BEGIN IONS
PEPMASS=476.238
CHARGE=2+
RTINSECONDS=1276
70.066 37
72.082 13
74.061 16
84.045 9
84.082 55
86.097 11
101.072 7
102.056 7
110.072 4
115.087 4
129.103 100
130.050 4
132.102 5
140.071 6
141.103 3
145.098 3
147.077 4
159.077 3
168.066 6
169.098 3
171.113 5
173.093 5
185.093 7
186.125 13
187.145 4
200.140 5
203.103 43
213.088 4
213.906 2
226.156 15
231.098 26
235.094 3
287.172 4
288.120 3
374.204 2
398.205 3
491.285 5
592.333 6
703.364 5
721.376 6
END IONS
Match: TEETGKSSL (secure, 99%)
Mods: none; Formula: C38H66N10O18; Calculated monoisotopic mass: 950.4557 Da; Intensity explained: 45%; Bond coverage: 4 of 8; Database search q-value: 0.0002; Source protein: Microtubule-associated protein 1A (MAP1A, P78559)
Peak annotations: 132.102 y1 +L, 491.285 y5, 592.333 y6 +T, 721.376 y7 +E, 231.098 b2 +TE, 703.364 y7-H2O, 213.088 b2-H2O, 74.061 a1, 203.103 a2, 287.172 int TGK, 288.120 int ETG, 374.204 int TGKS, 84.045 immonium E-H2O, 84.082 immonium K-NH3, 86.097 immonium L/I, 102.056 immonium E

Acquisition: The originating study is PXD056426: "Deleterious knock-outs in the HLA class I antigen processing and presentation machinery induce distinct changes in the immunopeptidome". The sample under study is from Homo sapiens. Sample conditions: strain: HAP1; material: cultured cells; extract: HLA class I immunopeptides (W6/32 immunoprecipitation). The workflow contained no protease digestion step. Acquired on Q Exactive HF with HCD.